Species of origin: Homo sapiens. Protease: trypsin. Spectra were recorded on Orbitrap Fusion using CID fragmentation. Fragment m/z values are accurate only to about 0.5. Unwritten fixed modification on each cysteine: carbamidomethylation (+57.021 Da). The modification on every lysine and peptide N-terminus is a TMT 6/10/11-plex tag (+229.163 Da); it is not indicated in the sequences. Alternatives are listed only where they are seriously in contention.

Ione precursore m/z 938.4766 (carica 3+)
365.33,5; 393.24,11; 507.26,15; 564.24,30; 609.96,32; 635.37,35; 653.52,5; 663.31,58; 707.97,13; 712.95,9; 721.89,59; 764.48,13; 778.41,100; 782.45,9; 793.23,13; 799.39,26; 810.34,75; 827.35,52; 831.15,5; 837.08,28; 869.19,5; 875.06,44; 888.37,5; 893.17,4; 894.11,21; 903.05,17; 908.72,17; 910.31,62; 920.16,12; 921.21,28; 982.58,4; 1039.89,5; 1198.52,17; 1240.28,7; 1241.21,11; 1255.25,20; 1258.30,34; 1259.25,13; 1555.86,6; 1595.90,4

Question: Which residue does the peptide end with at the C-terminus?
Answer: Alanine, A.

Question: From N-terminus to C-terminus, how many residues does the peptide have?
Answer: 21 residues long.

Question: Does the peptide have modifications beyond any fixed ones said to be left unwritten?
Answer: No, none.

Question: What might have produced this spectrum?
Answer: CKENLDSHLPPSQNTSELNTA
Probability correct: 99%
Lower-ranked matches: none

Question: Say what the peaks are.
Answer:
mz,ion
609.96,b6^2
653.52,b7^2
712.95,b8-H2O^2
721.89,b8^2
778.41,b9^2
799.39,b17^3
827.35,b10^2
837.08,b18^3
875.06,b19^3 or b11^2
1039.89,b14^2
1198.52,b17^2
1255.25,b18^2
1258.30,y12
1259.25,y12 13C
1555.86,b9
1595.90,y15

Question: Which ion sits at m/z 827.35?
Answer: Ion b10^2 is the peak at m/z 827.35: the first 10 residues (CKENLDSHLP), charge 2+.